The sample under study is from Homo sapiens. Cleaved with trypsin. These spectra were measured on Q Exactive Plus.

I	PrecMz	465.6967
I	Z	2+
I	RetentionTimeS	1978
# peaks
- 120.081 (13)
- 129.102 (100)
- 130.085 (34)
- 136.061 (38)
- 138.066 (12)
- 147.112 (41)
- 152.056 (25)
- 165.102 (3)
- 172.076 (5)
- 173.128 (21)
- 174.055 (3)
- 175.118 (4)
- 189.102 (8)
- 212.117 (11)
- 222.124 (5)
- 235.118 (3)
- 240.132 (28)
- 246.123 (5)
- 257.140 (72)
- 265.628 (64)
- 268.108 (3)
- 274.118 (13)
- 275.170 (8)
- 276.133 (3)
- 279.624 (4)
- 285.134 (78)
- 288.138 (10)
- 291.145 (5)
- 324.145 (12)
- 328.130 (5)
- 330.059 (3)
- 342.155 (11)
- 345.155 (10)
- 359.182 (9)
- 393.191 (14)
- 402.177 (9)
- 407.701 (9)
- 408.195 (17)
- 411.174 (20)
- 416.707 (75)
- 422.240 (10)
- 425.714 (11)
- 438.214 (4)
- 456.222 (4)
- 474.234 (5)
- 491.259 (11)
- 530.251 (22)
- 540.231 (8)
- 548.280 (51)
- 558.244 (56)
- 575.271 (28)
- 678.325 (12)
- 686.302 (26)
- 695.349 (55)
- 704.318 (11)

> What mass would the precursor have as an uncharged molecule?
Evaluating 2 × (m/z − 1.00728) gives 929.379 Da.

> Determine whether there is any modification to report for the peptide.
Yes, namely phosphorylation on S4.

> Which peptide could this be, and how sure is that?
* HFGS(ph)FQK, probability 0.99

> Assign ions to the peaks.
immonium F: 120.081
y1-H2O: 129.102
y1-NH3: 130.085
y1: 147.112
a2: 257.140
y2: 275.170
int(FQ): 276.133
b5-H3PO4 2+: 279.624
b2: 285.134
b3-H2O: 324.145
b3: 342.155
b4-H3PO4: 411.174
parent-H3PO4 2+: 416.707
y3: 422.240
y4-H3PO4: 491.259
y5-H3PO4: 548.280
b5-H3PO4: 558.244
b6-H3PO4: 686.302
y6-H3PO4: 695.349